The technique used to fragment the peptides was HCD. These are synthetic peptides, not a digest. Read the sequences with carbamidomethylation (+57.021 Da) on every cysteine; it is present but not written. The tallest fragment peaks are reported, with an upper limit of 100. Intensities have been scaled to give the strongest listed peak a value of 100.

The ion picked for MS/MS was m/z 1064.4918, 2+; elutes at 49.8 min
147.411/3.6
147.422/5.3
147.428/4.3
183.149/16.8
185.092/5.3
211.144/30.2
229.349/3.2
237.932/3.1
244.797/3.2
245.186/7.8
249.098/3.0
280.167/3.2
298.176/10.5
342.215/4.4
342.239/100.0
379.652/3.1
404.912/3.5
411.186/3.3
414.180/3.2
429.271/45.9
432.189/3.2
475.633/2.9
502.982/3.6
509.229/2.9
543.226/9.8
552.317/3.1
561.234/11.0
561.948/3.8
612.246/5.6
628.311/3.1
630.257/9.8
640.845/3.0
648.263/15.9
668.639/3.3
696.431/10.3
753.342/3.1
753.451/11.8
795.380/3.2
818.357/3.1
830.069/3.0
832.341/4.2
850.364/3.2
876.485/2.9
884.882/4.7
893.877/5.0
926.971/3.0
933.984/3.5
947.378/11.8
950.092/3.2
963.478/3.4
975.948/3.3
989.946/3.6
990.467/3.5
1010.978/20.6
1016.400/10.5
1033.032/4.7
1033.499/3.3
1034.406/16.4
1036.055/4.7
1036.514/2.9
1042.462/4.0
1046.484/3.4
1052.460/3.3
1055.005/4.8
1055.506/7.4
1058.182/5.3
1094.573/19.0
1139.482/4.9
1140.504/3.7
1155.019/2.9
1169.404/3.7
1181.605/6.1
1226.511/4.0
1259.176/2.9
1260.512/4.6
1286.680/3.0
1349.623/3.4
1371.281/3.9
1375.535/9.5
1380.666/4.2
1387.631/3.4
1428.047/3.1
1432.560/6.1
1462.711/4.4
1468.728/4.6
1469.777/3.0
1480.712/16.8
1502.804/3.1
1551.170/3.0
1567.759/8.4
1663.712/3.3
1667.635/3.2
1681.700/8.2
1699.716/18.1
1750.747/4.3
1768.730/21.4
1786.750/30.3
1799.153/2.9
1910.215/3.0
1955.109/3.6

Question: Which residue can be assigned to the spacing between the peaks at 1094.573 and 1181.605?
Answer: The gap amounts to 87.032; the matching residue is serine (S) at residue mass 87.032.

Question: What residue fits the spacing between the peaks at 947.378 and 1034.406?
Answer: For a gap of 87.028, the match is serine (S), with residue mass 87.032.

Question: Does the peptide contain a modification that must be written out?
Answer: No, none to report.

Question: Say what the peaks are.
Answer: 342.239 y3, 429.271 y4, 1786.750 b19, 211.144 int(PL), 1768.730 b19-18, 1094.573 y11, 1699.716 b18, 183.149 int(PL-28), 1480.712 y15, 1034.406 b11, 648.263 b7, 753.451 y8, 947.378 b10, 561.234 b6, 1016.400 b11-18, 298.176 int(LSP), 696.431 y7, 630.257 b7-18, 543.226 b6-18, 1375.535 b14, 1567.759 y16, 1681.700 b18-18, 245.186 y2, 1432.560 b15, 1181.605 y12, 185.092 int(SP), 1260.512 b13, 1462.711 y15-18, 832.341 b9, 280.167 int(LSP-18), 414.180 b5-18, 432.189 b5

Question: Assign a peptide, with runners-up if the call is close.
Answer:
#1 AGMATESPSDSPEDGPGLSPLL	high, 99%

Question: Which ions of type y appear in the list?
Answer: y2, y3, y4, y7, y8, y11, y12, y15 and y16.

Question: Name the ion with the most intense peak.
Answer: The signal at m/z 342.239 corresponds to y3, namely the last 3 residues (PLL), charge 1+.